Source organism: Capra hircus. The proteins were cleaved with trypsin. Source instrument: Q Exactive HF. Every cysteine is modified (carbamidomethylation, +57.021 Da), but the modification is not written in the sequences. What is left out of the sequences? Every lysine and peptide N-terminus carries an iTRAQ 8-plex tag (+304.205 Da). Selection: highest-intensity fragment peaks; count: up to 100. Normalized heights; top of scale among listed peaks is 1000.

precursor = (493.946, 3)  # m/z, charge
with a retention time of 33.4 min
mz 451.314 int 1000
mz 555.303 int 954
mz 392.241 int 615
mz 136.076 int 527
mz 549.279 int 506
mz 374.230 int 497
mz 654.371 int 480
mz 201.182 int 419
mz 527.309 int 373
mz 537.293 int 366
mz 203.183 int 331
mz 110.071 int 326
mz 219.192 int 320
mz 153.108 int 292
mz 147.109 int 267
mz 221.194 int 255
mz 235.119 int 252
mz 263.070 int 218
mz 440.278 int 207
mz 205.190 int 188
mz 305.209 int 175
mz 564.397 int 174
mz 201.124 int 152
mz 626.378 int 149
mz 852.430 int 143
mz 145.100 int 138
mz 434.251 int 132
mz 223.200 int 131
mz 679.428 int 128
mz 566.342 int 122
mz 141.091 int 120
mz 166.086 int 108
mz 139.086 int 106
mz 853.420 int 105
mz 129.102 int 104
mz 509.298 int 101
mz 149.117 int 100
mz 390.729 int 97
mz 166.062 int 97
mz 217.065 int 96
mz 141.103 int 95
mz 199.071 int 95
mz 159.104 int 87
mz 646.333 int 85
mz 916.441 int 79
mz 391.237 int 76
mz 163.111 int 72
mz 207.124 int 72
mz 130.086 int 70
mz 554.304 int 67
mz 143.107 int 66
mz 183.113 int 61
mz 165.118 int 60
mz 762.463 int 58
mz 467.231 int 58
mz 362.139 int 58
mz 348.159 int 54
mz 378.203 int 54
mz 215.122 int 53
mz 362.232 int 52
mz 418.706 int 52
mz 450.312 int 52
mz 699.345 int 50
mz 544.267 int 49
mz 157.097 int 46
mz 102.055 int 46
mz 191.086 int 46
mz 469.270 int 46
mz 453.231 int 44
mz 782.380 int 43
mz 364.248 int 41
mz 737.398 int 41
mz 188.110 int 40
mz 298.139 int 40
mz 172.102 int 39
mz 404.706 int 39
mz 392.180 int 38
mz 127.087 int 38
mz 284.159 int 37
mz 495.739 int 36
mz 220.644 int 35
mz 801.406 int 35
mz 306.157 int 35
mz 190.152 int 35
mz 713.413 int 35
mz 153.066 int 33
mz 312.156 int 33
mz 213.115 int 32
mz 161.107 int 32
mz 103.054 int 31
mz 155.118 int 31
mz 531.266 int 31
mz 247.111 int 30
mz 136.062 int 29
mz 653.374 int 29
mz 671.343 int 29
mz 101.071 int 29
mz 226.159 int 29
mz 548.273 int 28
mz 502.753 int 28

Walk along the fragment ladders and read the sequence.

The neutral mass calculated from the precursor m/z 493.946 and charge 3+ is 1478.816 Da.

For the y series, read from the C-terminus and start from water plus a proton (19.018):
y1 451.314: +432.296 = K(+304.21)
y2 564.397: +113.083 = L/I
y3 679.428: +115.031 = D
Going from the last y ion to the whole peptide (MH+): 800.40 = a gap that this step does not resolve

b ladder, starting at 1.007 for a proton, read from the N-terminus:
b1 392.241: +391.234 = S with the terminal +304.21
b2 555.303: +163.062 = Y
b3 654.371: +99.068 = V
b4 801.406: +147.035 = M(+15.99)
Difference between MH+ less water and the last b ion: 660.41 = a gap that this step does not resolve

The peptide comes out as SYVM[Oxidation]DIK, calculated mass 1478.826 Da. The masses do not tell L from I, so that choice is not read from the ladders.

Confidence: 0.99
Annotated peaks:
136.076,immonium Y
226.159,y1++
305.209,intact tag
364.248,a1
392.241,b1
451.314,y1
527.309,a2
537.293,b2-H2O
555.303,b2
564.397,y2
626.378,a3
654.371,b3
679.428,y3
762.463,y4-CH4SO
801.406,b4
852.430,b5-CH4SO